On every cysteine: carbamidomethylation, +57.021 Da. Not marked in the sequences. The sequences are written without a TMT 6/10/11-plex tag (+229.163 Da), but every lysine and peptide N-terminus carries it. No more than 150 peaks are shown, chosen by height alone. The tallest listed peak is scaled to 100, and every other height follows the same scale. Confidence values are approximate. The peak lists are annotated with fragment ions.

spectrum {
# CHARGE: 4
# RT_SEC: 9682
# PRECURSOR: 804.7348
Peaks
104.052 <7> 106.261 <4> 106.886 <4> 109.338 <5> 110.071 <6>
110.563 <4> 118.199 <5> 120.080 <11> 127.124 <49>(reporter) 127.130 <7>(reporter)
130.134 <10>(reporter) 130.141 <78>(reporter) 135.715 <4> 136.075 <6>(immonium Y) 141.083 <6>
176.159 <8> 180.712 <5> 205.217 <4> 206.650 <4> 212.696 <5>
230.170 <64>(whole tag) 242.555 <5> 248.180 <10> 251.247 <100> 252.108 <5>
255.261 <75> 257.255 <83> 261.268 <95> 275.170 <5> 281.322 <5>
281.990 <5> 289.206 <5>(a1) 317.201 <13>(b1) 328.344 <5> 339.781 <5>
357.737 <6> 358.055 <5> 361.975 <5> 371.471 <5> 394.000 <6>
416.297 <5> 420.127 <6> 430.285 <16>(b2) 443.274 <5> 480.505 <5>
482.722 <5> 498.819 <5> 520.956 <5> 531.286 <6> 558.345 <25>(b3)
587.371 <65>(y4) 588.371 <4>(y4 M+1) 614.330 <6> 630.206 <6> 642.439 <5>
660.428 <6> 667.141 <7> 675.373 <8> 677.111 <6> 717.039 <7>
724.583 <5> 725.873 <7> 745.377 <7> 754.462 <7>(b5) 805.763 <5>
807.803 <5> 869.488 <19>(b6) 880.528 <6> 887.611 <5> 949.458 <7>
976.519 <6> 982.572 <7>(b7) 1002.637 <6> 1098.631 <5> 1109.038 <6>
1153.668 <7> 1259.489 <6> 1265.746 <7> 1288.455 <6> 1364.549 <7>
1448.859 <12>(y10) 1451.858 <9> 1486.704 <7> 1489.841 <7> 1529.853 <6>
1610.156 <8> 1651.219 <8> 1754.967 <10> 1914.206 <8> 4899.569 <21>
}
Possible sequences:
1. SIQPVDIKDTVLGQYVGKPGGK, probability 90%
Mods: only the fixed ones
Formula: C135[13C]16H251N31[15N]4O40
Monoisotopic mass: 3214.9101 Da
Precursor error: +0.0 ppm
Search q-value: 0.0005
Taxon: Mytilus galloprovincialis
Residues the ladder does not order: P4-V5, K8-L12, G13-K18, P19-K22

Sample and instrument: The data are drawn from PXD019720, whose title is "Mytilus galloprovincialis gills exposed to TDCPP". The biological source of the sample is Mytilus galloprovincialis. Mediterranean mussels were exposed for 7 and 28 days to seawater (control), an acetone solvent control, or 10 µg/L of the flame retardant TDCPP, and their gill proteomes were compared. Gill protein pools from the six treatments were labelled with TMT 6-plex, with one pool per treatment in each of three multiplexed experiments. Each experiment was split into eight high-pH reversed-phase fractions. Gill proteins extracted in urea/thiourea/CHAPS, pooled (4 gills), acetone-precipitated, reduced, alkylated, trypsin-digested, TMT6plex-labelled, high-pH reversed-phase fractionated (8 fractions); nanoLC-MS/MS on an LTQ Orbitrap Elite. Sample details: run type: fraction series; material: gills; mixed conditions: control, solvent control (acetone) and TDCPP 10 µg/L at 7 and 28 days; extract: high pH reversed-phase peptide fraction; fraction: fraction 8. Protease: trypsin. MS instrument: LTQ Orbitrap Elite.